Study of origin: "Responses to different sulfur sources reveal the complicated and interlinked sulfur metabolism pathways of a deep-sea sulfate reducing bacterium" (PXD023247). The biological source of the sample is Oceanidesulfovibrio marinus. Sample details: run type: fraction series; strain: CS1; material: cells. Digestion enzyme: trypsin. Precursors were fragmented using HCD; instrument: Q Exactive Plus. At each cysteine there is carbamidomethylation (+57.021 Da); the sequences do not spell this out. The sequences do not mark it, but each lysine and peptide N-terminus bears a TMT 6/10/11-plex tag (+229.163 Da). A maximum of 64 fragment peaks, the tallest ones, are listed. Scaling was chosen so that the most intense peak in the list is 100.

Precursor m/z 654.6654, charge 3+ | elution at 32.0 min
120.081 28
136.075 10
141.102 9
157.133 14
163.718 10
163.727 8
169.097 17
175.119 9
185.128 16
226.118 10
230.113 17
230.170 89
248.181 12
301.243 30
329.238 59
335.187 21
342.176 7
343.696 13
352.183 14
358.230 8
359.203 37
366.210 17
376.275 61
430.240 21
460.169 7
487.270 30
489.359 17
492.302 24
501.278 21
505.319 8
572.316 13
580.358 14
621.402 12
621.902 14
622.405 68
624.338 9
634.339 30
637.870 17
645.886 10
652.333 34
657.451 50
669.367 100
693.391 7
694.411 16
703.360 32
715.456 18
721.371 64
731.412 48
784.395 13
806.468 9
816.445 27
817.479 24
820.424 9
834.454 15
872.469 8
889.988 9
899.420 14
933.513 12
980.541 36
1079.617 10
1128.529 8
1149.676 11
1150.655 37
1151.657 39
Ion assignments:
120.08  immonium F
175.12  y1
230.17  cleaved tag
335.19  y7^2
342.18  y3-NH3
359.20  y3
430.24  y4
460.17  internal TQDD
487.27  b3
501.28  y5
572.32  y6
634.34  b4
669.37  y7
703.36  b5-H2O
721.37  b5
784.40  y8
816.45  b6-H2O
834.45  b6
899.42  y9
1128.53  y11
Hits:
1. DAAFSITQDDPAAAPSR - 99%
Chemical formula: C81[13C]4H133N22[15N]O30
Theoretical neutral mass: 1960.9693 Da
Precursor mass error: +2.6 ppm
Matched intensity: 40%
Apparently also in the isolation window: VYCPALK/2 at m/z 654.89, with y1 376.28, y2 489.36, b2 492.30, b3 652.33, y4 657.45, y5 817.48, b5 820.42, y6 980.54